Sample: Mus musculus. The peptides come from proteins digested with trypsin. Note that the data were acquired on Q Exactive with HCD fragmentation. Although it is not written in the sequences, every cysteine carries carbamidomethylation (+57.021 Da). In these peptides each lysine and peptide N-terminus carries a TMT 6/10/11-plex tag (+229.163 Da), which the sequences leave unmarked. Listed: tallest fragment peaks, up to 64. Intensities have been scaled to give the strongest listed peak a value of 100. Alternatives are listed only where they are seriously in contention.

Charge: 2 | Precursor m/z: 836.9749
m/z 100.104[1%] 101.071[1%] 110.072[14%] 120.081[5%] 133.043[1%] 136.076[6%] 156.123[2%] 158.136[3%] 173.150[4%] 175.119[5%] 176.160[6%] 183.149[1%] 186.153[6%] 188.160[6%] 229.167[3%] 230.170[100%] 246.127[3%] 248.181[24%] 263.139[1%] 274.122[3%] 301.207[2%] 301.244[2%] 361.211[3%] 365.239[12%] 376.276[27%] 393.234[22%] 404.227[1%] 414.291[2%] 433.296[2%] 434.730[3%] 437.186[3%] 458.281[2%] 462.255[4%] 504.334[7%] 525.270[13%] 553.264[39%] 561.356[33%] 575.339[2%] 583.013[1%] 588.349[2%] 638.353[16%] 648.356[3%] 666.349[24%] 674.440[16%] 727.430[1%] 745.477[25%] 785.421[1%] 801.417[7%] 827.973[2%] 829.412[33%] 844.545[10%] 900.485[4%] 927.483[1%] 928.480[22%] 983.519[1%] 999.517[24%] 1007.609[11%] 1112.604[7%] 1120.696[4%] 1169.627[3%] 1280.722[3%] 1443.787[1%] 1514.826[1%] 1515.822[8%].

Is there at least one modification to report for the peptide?
No, there is none to report.

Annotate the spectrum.
101.071 imm(Q)
133.043 imm(C(cam))
136.076 imm(Y)
230.170 tag ion
246.127 internal-CI-CO
263.139 internal-YV
274.122 internal-CI
365.239 a1
376.276 y1
393.234 b1
437.186 internal-CIY
504.334 y2
525.270 a2
553.264 b2
561.356 y3
638.353 a3
666.349 b3
674.440 y4
745.477 y5
801.417 a4
827.973 parent-H2O^2
829.412 b4
844.545 y6
900.485 a5
928.480 b5
999.517 b6
1007.609 y7
1112.604 b7
1120.696 y8
1169.627 b8
1280.722 y9

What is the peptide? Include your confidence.
1) YCIYVAIGQK | confident, 99%

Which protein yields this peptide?
ATP synthase F(1) complex subunit alpha, mitochondrial (Atp5f1a, Q03265), residues 243 to 252.

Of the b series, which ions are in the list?
b1, b2, b3, b4, b5, b6, b7 and b8.

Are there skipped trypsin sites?
None were missed.